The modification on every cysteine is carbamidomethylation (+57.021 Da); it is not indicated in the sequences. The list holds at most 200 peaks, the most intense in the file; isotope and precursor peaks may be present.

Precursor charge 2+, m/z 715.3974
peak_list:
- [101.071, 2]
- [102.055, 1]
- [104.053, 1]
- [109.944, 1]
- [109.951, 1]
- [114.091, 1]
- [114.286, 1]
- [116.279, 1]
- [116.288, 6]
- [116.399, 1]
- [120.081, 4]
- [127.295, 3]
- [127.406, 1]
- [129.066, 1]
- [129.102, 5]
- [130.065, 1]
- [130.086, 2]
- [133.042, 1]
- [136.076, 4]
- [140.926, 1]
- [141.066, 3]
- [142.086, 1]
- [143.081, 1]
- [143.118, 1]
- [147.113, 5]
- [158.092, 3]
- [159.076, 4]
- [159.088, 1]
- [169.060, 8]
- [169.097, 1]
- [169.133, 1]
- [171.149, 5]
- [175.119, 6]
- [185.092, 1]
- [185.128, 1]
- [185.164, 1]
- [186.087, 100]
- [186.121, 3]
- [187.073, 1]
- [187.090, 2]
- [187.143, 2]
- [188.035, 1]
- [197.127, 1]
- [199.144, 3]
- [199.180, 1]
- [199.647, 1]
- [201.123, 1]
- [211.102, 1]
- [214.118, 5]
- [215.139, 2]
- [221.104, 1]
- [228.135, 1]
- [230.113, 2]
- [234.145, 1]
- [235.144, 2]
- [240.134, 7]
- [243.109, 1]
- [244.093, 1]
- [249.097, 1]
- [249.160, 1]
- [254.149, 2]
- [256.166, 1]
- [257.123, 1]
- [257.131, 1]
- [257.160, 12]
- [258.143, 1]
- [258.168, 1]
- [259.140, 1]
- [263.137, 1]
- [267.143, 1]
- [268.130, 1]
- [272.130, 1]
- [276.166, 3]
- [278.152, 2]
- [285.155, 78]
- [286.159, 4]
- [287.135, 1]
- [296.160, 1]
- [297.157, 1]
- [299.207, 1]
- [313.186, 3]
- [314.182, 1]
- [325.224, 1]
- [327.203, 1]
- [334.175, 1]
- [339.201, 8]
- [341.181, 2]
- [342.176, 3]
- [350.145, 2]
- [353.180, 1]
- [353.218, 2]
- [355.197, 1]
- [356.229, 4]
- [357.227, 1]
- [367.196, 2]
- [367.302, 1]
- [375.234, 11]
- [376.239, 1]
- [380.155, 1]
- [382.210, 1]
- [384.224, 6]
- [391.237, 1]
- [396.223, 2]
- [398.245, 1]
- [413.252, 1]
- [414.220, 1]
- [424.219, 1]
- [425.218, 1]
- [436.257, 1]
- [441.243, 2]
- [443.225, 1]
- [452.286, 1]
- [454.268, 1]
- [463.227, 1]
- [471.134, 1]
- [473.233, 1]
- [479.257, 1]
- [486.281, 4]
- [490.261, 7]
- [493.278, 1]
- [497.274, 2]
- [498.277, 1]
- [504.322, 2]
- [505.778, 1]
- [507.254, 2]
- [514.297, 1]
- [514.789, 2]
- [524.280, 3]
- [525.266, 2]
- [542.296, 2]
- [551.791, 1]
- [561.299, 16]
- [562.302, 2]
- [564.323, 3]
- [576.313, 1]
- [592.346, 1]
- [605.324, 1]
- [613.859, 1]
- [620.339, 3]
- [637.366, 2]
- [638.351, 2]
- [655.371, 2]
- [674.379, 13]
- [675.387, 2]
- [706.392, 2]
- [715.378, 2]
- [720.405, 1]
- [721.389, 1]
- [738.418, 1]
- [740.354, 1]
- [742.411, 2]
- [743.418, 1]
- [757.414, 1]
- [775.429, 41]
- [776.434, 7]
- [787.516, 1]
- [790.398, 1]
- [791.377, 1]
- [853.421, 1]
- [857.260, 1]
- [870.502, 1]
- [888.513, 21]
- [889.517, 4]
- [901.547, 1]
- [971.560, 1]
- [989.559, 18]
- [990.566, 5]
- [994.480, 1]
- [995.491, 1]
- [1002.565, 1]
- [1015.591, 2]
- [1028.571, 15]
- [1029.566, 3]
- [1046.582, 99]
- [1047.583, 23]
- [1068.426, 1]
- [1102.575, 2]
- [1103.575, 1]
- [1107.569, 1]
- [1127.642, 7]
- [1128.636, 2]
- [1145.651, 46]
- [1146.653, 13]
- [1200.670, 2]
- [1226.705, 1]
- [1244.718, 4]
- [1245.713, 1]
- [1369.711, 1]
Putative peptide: ANVVGTLTLADVTR (confidence 0.90)
Molecular formula: C61H108N18O21
Mass error: -9.4 ppm
Interpreted peaks: 175.119 = y1 | 276.166 = y2 | 375.234 = y3 | 490.261 = y4 | 561.299 = y5 | 674.379 = y6 | 775.429 = y7 | 888.513 = y8 | 989.559 = y9 | 1046.582 = y10 | 1145.651 = y11 | 1244.718 = y12 | 186.087 = b2 | 285.155 = b3 | 384.224 = b4 | 441.243 = b5 | 542.296 = b6 | 655.371 = b7 | 259.140 = y2-17 | 357.227 = y3-18 | 473.233 = y4-17 | 757.414 = y7-18 | 870.502 = y8-18 | 971.560 = y9-18 | 486.281 = y9-18^2 | 1028.571 = y10-18 | 514.789 = y10-18^2 | 1127.642 = y11-18 | 564.323 = y11-18^2 | 1226.705 = y12-18 | 613.859 = y12-18^2 | 169.060 = b2-17 | 267.143 = b3-18 | 268.130 = b3-17 | 367.196 = b4-17 | 424.219 = b5-17 | 524.280 = b6-18 | 525.266 = b6-17 | 637.366 = b7-18 | 638.351 = b7-17 | 738.418 = b8-18 | 158.092 = a2 | 257.160 = a3 | 356.229 = a4 | 413.252 = a5 | 514.297 = a6 | 706.392 = precursor-18^2 | 141.066 = GT-18 internal | 159.076 = GT internal | 171.149 = VV-28 internal | 185.128 = LA internal | 187.073 = AD internal | 187.143 = TL-28 internal | 197.127 = TL-18 internal | 199.144 = VV internal | 201.123 = VT internal | 214.118 = NV internal | 215.139 = TL internal | 240.134 = VGT-18 internal | 256.166 = VVG internal | 258.143 = VGT internal | 313.186 = NVV internal | 187.090 = b2 13C | 286.159 = b3 13C | 376.239 = y3 13C | 562.302 = y5 13C | 675.387 = y6 13C | 776.434 = y7 13C | 889.517 = y8 13C | 990.566 = y9 13C | 1029.566 = y10-18 13C | 1047.583 = y10 13C | 1128.636 = y11-18 13C | 1146.653 = y11 13C | 1245.713 = y12 13C

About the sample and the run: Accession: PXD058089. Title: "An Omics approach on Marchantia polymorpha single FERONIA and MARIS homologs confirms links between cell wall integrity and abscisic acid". The sample was obtained from Marchantia polymorpha. The study compares Marchantia polymorpha knock-down mutants of the FERONIA homolog (Mpfer-1) and the MARIS homolog (Mpmri-1) with wild-type Tak-1 and Tak-2 by transcriptomics and proteomics. It asks how these cell wall integrity components regulate defense and abscisic acid responses. Conditions of this sample: run type: fraction series; material: thallus with rhizoids; pooled conditions: Tak-1, Tak-2, Mpfer-1, Mpmri-1; extract: strong cation exchange fractionation; fraction: SCX fraction 5. The enzyme used for digestion was trypsin. Acquisition: HCD on Q Exactive Plus.